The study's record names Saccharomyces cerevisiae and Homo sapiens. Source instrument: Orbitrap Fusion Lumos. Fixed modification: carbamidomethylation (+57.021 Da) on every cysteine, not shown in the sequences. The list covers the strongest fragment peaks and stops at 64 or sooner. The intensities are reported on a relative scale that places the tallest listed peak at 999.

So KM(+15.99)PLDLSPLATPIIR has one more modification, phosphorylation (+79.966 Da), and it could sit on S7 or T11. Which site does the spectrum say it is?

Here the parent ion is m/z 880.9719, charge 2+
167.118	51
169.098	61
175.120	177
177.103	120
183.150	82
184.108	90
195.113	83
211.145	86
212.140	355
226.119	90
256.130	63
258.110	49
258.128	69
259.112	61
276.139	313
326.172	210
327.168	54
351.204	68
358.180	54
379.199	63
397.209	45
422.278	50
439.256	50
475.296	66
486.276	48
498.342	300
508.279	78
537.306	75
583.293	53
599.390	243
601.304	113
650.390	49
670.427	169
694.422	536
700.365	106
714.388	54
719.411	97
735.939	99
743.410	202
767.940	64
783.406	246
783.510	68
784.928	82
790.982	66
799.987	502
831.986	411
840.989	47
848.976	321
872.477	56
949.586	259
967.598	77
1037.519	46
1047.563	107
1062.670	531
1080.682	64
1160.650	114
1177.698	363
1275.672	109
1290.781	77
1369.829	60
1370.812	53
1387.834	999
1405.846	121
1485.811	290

Position of the modification: S7. Written out: KM(+15.99)PLDLS(+79.97)PLATPIIR. y5 at 599.390, y6 at 670.427 and y7 at 783.510: consistent with S7, not with T11.

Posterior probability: 99%
What each peak is: {"1387.834": "y13-H3PO4", "694.422": "y13-H3PO4++", "1062.670": "y10-H3PO4", "831.986": "prec-H3PO4++", "1177.698": "y11-H3PO4", "212.140": "b2-CH4SO", "848.976": "prec-CH4SO++", "276.139": "b2", "498.342": "y4", "1485.811": "y13", "949.586": "y9-H3PO4", "783.406": "b7-H3PO4", "599.390": "y5", "326.172": "internal PLD", "743.410": "y13++", "175.120": "y1", "670.427": "y6", "1160.650": "y10", "601.304": "b5", "1275.672": "y11", "1047.563": "y9", "211.145": "internal PL", "183.150": "internal PL-CO", "1290.781": "y12-H3PO4", "537.306": "b5-CH4SO", "258.128": "b2-H2O", "783.510": "y7", "475.296": "y9-H3PO4++", "767.940": "y14-H3PO4++", "259.112": "b2-NH3", "358.180": "internal M(+15.99)PL", "714.388": "b6", "583.293": "b5-H2O", "422.278": "b4-CH4SO", "439.256": "internal PLDL", "650.390": "b6-CH4SO", "486.276": "b4"}